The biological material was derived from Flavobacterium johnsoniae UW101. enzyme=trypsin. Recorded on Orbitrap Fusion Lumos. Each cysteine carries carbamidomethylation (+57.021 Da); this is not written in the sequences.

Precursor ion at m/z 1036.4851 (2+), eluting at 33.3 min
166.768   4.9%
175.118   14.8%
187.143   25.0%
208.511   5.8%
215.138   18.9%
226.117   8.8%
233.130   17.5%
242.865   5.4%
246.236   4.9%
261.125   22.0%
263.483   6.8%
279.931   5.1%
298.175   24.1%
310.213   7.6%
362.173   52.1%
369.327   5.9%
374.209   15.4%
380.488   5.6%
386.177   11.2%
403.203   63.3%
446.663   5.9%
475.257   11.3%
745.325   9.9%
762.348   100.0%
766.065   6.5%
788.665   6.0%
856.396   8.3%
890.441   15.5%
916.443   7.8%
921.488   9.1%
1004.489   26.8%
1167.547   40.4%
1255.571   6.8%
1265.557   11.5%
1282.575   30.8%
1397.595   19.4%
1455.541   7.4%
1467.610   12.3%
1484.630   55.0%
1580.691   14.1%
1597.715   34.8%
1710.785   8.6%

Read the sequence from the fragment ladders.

A precursor at m/z 1036.4851 with charge 2+ means a neutral mass of 2070.956 Da.

y series, read from the C-terminus, beginning at water plus a proton (19.018):
y1 175.118: +156.100 = R
y3 403.203: +228.085 = a gap consistent with M + P, or N + N
y(n) 762.348: +359.145 = unidentified residues
y(n) 890.441: +128.093 = K
y(n) 1004.489: +114.048 = N
y(n) 1167.547: +163.058 = Y
y(n) 1282.575: +115.028 = D
y(n) 1397.595: +115.020 = D
y(n) 1484.630: +87.035 = S
y(n) 1597.715: +113.085 = L/I
y(n) 1710.785: +113.070 = L/I
Last y ion to whole peptide (MH+): 361.18 = unidentified residues

We read the b series from the N-terminus, starting from a proton (1.007):
b2 215.138: +214.131 = a gap consistent with L/I + T
b3 362.173: +147.035 = M(+15.99)
b4 475.257: +113.084 = L/I

Combined: <214.131>M[Oxidation]LLSDDYNK<359.145><228.085>R. These steps give only the mass of each gap. I and L are not distinguished.

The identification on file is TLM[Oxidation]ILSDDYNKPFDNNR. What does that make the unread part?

214.131: TL, 214.132 by calculation
359.145: PFD, 359.148 by calculation
228.085: NN, 228.086 by calculation
The whole peptide comes to 2070.968 Da, against 2070.956 measured.

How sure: 99%
Peaks accounted for: 762.348 y6, 403.203 y3, 1484.630 y12, 362.173 b3, 1167.547 y9, 1597.715 y13, 1282.575 y10, 1004.489 y8, 187.143 a2, 298.175 b3-CH4SO, 261.125 internal LM[Oxidation], 1397.595 y11, 215.138 b2, 233.130 internal LM[Oxidation]-CO, 890.441 y7, 374.209 internal LM[Oxidation]I, 175.118 y1, 1580.691 y13-NH3, 1467.610 y12-NH3, 1265.557 y10-NH3, 475.257 b4, 386.177 y3-NH3, 745.325 y6-NH3, 1710.785 y14